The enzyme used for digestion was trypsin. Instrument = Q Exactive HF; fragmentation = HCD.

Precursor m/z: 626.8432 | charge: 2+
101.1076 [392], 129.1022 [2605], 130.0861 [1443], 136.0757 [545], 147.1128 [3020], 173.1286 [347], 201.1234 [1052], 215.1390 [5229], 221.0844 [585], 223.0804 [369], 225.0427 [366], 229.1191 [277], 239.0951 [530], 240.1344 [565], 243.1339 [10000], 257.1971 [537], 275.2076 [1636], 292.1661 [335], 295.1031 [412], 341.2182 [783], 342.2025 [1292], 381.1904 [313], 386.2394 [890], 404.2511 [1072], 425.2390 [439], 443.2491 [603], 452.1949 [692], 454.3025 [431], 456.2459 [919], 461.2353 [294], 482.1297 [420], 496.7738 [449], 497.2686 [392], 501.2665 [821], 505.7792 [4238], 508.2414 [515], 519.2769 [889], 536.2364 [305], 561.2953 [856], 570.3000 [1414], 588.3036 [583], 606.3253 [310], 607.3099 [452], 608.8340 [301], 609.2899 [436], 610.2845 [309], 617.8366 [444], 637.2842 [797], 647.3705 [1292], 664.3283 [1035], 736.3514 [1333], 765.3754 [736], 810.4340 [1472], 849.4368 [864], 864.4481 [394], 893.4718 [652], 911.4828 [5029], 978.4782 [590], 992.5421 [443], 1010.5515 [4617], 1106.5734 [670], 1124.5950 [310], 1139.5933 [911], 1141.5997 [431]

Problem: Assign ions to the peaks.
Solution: y1 +K at 147.1128, y2 +K at 275.2076, y3 +E at 404.2511, y4 +D at 519.2769, y5 +K at 647.3705, y6 +Y at 810.4340, y7 +T at 911.4828, y7++ at 456.2459, y8 +V at 1010.5515, y8++ at 505.7792, y9 +E at 1139.5933, y9++ at 570.3000, b2 +IE at 243.1339, b3 +V at 342.2025, b4 +T at 443.2491, b7 +YKD at 849.4368, b8 +E at 978.4782, b9 +K at 1106.5734, y1-H2O at 129.1022, y1-NH3 at 130.0861, y2-H2O at 257.1971, y3-H2O at 386.2394, y4-H2O at 501.2665, y7-H2O at 893.4718, y8-H2O at 992.5421, y8-H2O++ at 496.7738, y8-NH3++ at 497.2686, y9-H2O++ at 561.2953, b4-H2O at 425.2390, b5-H2O at 588.3036, a2 at 215.1390, prec-H2O++ at 617.8366, int VT-CO at 173.1286, int VT at 201.1234, int EV at 229.1191, int YK at 292.1661, int TYKD at 508.2414, int YKDE at 536.2364, imm K at 101.1076, imm Y at 136.0757

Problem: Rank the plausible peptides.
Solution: IEVTYKDEKK, confident, 99%

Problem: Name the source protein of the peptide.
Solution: Heat shock 70 kDa protein cognate 4 (Hsc70-4, P11147), residues 103 to 112.